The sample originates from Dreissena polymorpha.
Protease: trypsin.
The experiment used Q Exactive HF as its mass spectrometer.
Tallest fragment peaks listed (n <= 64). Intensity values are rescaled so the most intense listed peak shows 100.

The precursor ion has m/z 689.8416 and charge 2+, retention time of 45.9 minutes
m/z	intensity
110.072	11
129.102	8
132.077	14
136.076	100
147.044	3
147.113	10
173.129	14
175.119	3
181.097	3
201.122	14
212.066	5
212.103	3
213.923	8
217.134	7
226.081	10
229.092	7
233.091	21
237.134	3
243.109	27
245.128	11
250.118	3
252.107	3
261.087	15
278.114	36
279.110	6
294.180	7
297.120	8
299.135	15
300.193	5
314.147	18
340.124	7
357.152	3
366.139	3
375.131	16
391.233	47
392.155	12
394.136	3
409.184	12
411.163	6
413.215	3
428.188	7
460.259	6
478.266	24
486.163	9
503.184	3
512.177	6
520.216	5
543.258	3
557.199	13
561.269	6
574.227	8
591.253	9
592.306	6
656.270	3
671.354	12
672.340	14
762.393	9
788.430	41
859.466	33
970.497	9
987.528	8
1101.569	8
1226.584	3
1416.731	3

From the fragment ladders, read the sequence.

Precursor record: m/z 689.8416 | charge 2+ | neutral mass 1377.669 Da.

For the y series, read from the C-terminus and start from water plus a proton (19.018):
y1 147.113: +128.095 = K
y2 294.180: +147.067 = F
y3 391.233: +97.053 = P
y4 478.266: +87.033 = S
y5 592.306: +114.040 = N
y7 788.430: +196.124 = a gap, perhaps P + V
y8 859.466: +71.036 = A
y9 987.528: +128.062 = Q
y10 1101.569: +114.041 = N
Last y -> MH+ (whole peptide): 277.11 = a gap, perhaps N + Y

b series, N-terminal end first, starting from the mass of a proton (1.007):
b2 278.114: +277.107 = a gap, perhaps N + Y
b3 392.155: +114.041 = N
b4 520.216: +128.061 = Q
b5 591.253: +71.037 = A

These steps get as far as {277.107}NQA{196.124}NSPFK, leaving the gaps open.

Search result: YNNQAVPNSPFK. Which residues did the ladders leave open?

277.107: YN, 277.106 by calculation
196.124: VP, 196.121 by calculation
The peptide's calculated mass is 1377.668 Da.

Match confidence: 99%
Fragment matches:
ion	m/z
y1-H2O	129.102
Imm-Y	136.076
y1	147.113
internal PN	212.103
internal PF-CO	217.134
internal NN	229.092
internal NQ	243.109
internal PF	245.128
a2	250.118
b2-NH3	261.087
b2	278.114
y2	294.180
internal PNS	299.135
internal NQA	314.147
internal NNQ	357.152
b3-NH3	375.131
y3	391.233
b3	392.155
internal NQAV	413.215
internal NNQA	428.188
y4-H2O	460.259
y4	478.266
b4-NH3	503.184
b4	520.216
internal PNSPF	543.258
b5-NH3	574.227
b5	591.253
y5	592.306
y6-H2O	671.354
y6-NH3	672.340
y7	788.430
y8	859.466
y9-NH3	970.497
y9	987.528
y10	1101.569